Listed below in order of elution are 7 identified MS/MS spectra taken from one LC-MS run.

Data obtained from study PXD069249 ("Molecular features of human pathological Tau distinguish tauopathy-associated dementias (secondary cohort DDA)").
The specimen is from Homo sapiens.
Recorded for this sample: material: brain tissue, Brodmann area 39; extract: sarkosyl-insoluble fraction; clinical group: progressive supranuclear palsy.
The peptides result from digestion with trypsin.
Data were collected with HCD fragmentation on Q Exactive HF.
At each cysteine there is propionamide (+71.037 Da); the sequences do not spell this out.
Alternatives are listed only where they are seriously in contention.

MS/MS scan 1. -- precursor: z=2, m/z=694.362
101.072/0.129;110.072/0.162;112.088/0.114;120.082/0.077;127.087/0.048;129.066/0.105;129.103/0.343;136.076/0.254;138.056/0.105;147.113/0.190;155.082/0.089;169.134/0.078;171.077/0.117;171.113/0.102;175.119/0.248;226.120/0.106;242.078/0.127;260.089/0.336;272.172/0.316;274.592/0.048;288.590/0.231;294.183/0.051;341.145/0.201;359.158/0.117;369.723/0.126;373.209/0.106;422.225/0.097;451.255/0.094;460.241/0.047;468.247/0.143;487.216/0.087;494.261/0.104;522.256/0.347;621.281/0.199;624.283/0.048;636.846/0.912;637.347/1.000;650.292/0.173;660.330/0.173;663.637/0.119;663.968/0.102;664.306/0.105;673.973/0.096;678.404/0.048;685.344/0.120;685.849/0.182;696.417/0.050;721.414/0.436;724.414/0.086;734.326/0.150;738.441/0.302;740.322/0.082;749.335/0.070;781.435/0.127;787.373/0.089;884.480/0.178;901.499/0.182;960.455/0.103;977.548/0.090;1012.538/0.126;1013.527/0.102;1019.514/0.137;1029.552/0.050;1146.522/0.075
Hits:
- DGSVQYPVNRPR, probable
Fragment ions: 101.072 is imm(Q); 112.088 is imm(R-NH3); 136.076 is imm(Y); 175.119 is y1; 242.078 is b3-H2O; 260.089 is b3; 272.172 is y2; 341.145 is b4-H2O; 359.158 is b4; 369.723 is y6^2+; 451.255 is y7^2+; 487.216 is b5; 636.846 is y11^2+; 637.347 is y11^2+ isotope; 685.849 is p-NH3^2+; 721.414 is y6-NH3; 738.441 is y6; 884.480 is y7-NH3; 901.499 is y7; 1012.538 is y8-NH3

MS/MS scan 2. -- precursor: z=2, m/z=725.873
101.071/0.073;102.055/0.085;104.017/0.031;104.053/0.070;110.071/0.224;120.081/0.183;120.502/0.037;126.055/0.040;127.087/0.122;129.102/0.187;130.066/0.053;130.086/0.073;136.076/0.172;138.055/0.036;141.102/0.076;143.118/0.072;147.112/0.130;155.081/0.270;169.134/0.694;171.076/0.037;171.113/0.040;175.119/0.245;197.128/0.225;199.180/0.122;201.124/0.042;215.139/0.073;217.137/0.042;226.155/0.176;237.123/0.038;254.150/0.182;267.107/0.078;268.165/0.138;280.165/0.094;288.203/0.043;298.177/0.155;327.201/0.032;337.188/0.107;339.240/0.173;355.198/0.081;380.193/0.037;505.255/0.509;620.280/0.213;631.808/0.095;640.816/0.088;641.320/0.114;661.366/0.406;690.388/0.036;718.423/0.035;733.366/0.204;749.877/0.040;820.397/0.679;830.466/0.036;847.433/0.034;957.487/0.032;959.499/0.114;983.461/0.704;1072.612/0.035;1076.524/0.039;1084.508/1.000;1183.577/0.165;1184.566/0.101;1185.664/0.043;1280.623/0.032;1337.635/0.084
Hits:
- IGPVTYSIDGCVR, secure
Fragment ions: 127.087 is internal GP-CO; 136.076 is imm(Y); 143.118 is a2; 155.081 is internal GP; 169.134 is internal PV-CO; 171.113 is b2; 175.119 is y1; 197.128 is internal PV; 201.124 is internal VT; 254.150 is internal GPV; 268.165 is b3; 280.165 is internal PVT-H2O; 298.177 is internal PVT; 355.198 is internal GPVT; 505.255 is y4; 620.280 is y5; 631.808 is y11-H2O^2+; 640.816 is y11^2+; 641.320 is y11^2+ isotope; 733.366 is y6; 820.397 is y7; 983.461 is y8; 1084.508 is y9; 1183.577 is y10; 1280.623 is y11

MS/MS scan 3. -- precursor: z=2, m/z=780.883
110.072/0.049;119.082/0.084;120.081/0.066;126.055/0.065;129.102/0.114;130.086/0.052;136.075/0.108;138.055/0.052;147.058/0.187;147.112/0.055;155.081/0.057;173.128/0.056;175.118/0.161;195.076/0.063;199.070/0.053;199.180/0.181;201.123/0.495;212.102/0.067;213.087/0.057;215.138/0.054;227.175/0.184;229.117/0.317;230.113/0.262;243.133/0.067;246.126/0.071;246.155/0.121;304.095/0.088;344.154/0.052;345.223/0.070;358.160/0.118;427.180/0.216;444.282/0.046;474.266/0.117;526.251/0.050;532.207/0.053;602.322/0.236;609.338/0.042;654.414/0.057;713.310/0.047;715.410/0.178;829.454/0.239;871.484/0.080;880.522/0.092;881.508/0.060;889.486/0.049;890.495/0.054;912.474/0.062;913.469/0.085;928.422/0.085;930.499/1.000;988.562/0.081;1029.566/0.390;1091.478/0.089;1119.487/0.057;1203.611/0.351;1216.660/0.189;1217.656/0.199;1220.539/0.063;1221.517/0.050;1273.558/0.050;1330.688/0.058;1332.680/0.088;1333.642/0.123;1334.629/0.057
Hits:
- DLECVTNLQEVAR, probable
Fragment ions: 175.118 is y1; 201.123 is a2; 215.138 is internal LE-CO; 229.117 is b2; 243.133 is internal LE; 246.155 is y2; 304.095 is internal EC; 345.223 is y3; 358.160 is b3; 474.266 is y4; 532.207 is b4; 602.322 is y5; 715.410 is y6; 829.454 is y7; 913.469 is y8-NH3; 930.499 is y8; 1029.566 is y9; 1203.611 is y10

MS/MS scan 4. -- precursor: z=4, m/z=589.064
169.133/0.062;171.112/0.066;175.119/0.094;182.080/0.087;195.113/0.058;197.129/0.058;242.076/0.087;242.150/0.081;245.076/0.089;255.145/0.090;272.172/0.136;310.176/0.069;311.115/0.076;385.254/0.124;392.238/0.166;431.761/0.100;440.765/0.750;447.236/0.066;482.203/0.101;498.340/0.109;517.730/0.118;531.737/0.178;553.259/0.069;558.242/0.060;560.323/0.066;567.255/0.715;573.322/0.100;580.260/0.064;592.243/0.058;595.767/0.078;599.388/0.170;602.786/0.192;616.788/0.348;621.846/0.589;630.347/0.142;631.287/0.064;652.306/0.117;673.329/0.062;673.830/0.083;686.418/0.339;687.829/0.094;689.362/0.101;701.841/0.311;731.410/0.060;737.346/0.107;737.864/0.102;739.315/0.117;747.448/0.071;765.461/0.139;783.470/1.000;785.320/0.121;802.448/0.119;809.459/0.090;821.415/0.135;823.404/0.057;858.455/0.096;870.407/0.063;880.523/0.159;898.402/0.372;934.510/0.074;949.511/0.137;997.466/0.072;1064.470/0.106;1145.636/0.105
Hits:
- M(ox)HKEEHEVAVLGPPPSTILPR, probable
Fragment ions: 175.119 is y1; 255.145 is y2-NH3; 272.172 is y2; 385.254 is y3; 392.238 is y7^2+; 431.761 is y8-H2O^2+; 440.765 is y8^2+; 498.340 is y4; 599.388 is y5; 686.418 is y6; 765.461 is y7-H2O; 783.470 is y7; 880.523 is y8

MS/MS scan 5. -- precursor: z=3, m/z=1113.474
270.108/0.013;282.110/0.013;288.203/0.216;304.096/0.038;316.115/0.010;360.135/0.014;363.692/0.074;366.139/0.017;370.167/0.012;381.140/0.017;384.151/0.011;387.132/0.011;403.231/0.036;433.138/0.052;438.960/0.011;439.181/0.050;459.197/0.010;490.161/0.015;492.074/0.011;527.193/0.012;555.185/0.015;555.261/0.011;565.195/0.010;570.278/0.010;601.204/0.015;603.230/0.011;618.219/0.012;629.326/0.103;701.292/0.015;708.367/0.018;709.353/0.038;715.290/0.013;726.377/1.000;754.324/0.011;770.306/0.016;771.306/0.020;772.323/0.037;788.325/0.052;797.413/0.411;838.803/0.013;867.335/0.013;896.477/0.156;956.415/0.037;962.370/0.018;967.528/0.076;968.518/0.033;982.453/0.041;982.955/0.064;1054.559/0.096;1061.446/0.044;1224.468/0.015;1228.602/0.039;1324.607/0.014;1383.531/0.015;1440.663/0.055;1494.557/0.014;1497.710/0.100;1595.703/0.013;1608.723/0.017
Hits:
- GQCEEGLCVCEEGYQGPDCSAVAPPEDLR, secure
Fragment ions: 270.108 is internal GPD; 288.203 is y2; 304.096 is internal CE; 316.115 is internal EEG; 360.135 is b3; 363.692 is y6^2+; 387.132 is internal PDC; 403.231 is y3; 433.138 is internal CEE; 439.181 is internal PPED; 490.161 is internal CEEG; 618.219 is b5; 629.326 is y5; 708.367 is y6-H2O; 709.353 is y6-NH3; 726.377 is y6; 770.306 is b7-H2O; 771.306 is b7-NH3; 788.325 is b7; 797.413 is y7; 896.477 is y8; 962.370 is b8; 967.528 is y9; 1054.559 is y10; 1061.446 is b9; 1228.602 is y11; 1440.663 is y13; 1497.710 is y14; 1608.723 is y15-NH3

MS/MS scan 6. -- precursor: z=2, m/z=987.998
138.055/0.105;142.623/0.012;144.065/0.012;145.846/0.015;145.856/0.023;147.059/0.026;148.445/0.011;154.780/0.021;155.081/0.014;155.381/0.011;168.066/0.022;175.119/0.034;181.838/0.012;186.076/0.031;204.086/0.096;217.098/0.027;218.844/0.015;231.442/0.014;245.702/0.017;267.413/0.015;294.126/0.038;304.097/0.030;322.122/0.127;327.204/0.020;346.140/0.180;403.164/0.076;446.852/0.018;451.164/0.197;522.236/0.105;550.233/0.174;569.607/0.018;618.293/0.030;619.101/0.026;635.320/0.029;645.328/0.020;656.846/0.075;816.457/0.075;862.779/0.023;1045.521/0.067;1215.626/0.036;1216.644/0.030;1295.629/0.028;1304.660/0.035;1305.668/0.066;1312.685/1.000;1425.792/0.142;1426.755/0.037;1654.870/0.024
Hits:
- FCEVIPGLNDTAENLLR, secure
Fragment ions: 155.081 is internal PG; 175.119 is y1; 294.126 is a2; 304.097 is internal CE; 322.122 is b2; 403.164 is internal CEV; 451.164 is b3; 522.236 is a4; 550.233 is b4; 656.846 is y12^2+; 816.457 is y7; 1045.521 is y9; 1215.626 is y11; 1312.685 is y12

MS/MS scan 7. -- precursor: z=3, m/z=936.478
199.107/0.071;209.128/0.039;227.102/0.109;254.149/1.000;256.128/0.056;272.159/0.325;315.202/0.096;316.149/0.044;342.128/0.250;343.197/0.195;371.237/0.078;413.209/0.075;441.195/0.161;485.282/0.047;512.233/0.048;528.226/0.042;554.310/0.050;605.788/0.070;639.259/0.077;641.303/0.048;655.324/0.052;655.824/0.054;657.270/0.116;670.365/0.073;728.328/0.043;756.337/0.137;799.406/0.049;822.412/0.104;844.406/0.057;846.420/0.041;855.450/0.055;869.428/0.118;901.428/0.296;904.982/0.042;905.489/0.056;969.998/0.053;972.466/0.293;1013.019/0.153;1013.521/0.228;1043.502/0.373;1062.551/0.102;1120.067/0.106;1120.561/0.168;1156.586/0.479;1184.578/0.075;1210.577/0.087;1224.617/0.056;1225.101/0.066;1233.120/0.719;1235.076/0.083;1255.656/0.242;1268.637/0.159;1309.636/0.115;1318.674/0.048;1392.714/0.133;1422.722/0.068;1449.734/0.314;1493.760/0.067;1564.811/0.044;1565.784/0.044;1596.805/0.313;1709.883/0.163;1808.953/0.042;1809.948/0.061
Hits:
- ATVAPEDVSEVIFGHVLAAGCGQNPVR, secure
Fragment ions: 199.107 is internal PE-CO; 227.102 is internal PE; 254.149 is b3-H2O; 272.159 is b3; 315.202 is a4; 316.149 is internal VSE; 342.128 is internal PED; 343.197 is b4; 371.237 is y3; 441.195 is internal PEDV; 485.282 is y4; 528.226 is internal PEDVS; 657.270 is internal PEDVSE; 670.365 is y6; 844.406 is y7; 855.450 is y16^2+; 901.428 is y8; 904.982 is y17^2+; 905.489 is y17^2+ isotope; 972.466 is y9; 1013.019 is y19^2+; 1013.521 is y19^2+ isotope; 1043.502 is y10; 1062.551 is y20^2+; 1120.067 is y21^2+; 1120.561 is y21^2+ isotope; 1156.586 is y11; 1184.578 is y22^2+; 1210.577 is b24-NH3^2+; 1233.120 is y23^2+; 1255.656 is y12; 1268.637 is y24^2+; 1392.714 is y13; 1449.734 is y14; 1596.805 is y15; 1709.883 is y16; 1808.953 is y17; 1809.948 is y17 isotope